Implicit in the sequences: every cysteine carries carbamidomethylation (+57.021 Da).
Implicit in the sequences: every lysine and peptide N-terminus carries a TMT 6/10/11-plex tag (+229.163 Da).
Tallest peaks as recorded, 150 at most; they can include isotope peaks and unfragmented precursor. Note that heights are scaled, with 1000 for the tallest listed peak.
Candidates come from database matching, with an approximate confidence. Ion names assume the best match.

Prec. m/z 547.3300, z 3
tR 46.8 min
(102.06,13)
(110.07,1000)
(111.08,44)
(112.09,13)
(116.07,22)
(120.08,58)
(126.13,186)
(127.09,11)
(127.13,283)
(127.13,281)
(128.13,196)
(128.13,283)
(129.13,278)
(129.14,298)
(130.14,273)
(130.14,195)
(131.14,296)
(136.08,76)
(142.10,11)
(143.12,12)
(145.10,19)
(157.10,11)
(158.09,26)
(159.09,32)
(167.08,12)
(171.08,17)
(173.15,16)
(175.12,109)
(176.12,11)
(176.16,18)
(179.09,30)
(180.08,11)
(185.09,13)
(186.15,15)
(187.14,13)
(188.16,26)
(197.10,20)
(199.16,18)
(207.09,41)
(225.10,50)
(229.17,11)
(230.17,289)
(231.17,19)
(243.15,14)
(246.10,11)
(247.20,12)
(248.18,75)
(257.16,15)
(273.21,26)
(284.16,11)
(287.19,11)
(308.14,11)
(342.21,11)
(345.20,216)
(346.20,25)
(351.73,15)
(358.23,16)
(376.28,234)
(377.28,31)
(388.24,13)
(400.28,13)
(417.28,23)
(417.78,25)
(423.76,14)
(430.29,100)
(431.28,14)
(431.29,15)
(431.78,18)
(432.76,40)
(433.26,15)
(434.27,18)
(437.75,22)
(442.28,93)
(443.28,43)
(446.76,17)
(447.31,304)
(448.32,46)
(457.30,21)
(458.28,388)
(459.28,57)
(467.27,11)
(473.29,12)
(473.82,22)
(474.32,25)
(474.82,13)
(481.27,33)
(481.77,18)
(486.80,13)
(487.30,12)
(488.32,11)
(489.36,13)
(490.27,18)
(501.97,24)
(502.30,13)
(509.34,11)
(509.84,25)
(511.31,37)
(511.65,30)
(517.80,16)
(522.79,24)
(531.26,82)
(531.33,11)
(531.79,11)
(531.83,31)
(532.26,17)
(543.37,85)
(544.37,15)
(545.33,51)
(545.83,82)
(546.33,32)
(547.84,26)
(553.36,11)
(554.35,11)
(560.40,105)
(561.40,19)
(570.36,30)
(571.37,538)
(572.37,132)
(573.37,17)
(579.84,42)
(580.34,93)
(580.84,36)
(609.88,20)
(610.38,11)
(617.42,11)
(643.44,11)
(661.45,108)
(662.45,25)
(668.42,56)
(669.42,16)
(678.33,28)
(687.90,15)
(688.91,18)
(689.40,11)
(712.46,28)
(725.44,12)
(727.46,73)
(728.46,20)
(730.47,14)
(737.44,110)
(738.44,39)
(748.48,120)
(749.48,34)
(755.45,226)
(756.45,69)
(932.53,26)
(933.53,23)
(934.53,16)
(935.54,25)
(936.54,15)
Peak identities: 376.28 (y1+) | 447.31 (y2+) | 560.40 (y3+) | 661.45 (y4+) | 748.48 (y5+) | 345.20 (b1+) | 458.28 (b2+) | 571.37 (b3+) | 668.42 (b4+) | 755.45 (b5+) | 446.76 (b6++) | 490.27 (b7++) | 643.44 (y4-H2O+) | 730.47 (y5-H2O+) | 434.27 (y6-H2O++) | 553.36 (b3-H2O+) | 737.44 (b5-H2O+) | 437.75 (b6-H2O++) | 481.27 (b7-H2O++) | 531.79 (b8-H2O++) | 430.29 (a2+) | 543.37 (a3+) | 727.46 (a5+) | 157.10 (internal PS-CO) | 167.08 (internal PS-H2O) | 185.09 (internal PS) | 197.10 (internal SH-CO) | 207.09 (internal SH-H2O) | 225.10 (internal SH) | 110.07 (imm H) | 230.17 (tag ion) | 126.13 (reporter) | 127.13 (reporter) | 127.13 (reporter) | 128.13 (reporter) | 128.13 (reporter) | 129.13 (reporter) | 129.14 (reporter) | 130.14 (reporter) | 130.14 (reporter) | 131.14 (reporter) | 111.08 (imm H iso1) | 231.17 (tag ion iso1) | 346.20 (b1+ iso1) | 377.28 (y1+ iso1) | 431.29 (a2+ iso1) | 448.32 (y2+ iso1) | 459.28 (b2+ iso1) | 481.77 (b7-H2O++ iso1) | 544.37 (a3+ iso1) | 561.40 (y3+ iso1) | 572.37 (b3+ iso1) | 573.37 (b3+ iso2) | 662.45 (y4+ iso1) | 669.42 (b4+ iso1) | 728.46 (a5+ iso1) | 738.44 (b5-H2O+ iso1) | 749.48 (y5+ iso1) | 756.45 (b5+ iso1)
Call: DLLPSHSTIAK
Confidence: 0.90
Lower-ranked matches: none close
Chemical formula: C68[13C]8H128N16[15N]2O21; Monoisotopic mass: 1638.9711 Da; Matched intensity: 77%; Protein: Methylcrotonoyl-CoA carboxylase subunit alpha, mitochondrial (Mccc1, Q99MR8); Position in protein: 491-501; Precursor neutral mass: 1638.968 Da; Residues whose order the peaks leave open: none

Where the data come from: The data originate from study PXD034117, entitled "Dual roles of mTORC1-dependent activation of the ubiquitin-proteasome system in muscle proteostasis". The biological source of the sample is Mus musculus. Conditions of this sample: material: skeletal muscle. Protease used: trypsin. The instrument was Q Exactive HF.